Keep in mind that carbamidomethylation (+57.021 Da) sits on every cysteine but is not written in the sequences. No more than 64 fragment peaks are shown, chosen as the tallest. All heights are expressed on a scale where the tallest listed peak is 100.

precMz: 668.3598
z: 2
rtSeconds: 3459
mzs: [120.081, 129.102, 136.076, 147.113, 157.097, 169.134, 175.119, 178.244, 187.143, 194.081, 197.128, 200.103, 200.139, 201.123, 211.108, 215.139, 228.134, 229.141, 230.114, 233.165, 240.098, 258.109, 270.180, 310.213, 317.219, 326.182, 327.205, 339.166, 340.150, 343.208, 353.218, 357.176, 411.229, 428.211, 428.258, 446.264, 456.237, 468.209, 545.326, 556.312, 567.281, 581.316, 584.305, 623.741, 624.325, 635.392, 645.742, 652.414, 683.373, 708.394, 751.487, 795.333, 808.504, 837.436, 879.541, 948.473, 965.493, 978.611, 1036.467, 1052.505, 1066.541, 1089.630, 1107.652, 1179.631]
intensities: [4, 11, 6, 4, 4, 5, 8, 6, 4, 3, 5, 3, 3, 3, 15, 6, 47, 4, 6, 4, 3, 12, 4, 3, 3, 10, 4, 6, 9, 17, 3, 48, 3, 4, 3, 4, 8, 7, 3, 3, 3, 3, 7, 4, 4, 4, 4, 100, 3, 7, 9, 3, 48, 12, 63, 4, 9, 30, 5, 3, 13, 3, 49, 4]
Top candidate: GVLTQEYVEAVK (0.90)
Elemental formula: C60H98N14O20; Cleavages seen: 9 of 11; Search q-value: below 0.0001; Precursor neutral mass: 1334.705 Da; Residues whose order the peaks leave open: G1-V2, A10-V11
Ion assignments: 129.102 = a(2), 136.076 = Y immonium, 147.113 = y(1), 157.097 = b(2), 270.180 = b(3), 317.219 = y(3), 353.218 = b(4)-H2O, 446.264 = y(4), 545.326 = y(5), 581.316 = y(10)-H2O^2, 708.394 = y(6), 837.436 = y(7), 948.473 = y(8)-NH3, 965.493 = y(8), 1066.541 = y(9), 1179.631 = y(10)
Probably mixed in: VQEVAGVPVLPAR (2+), giving 175.119 = y(1), 228.134 = b(2), 343.208 = y(3), 357.176 = b(3), 584.305 = b(6), 652.414 = y(6), 683.373 = b(7), 751.487 = y(7), 808.504 = y(8), 879.541 = y(9), 978.611 = y(10), 1089.630 = b(11), 1107.652 = y(11)

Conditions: Sample species: Moorella thermoacetica ATCC 39073. The sample: strain: ATCC 39073. The digesting enzyme was trypsin. The instrument in this experiment was Orbitrap Fusion Lumos; ions were fragmented by HCD.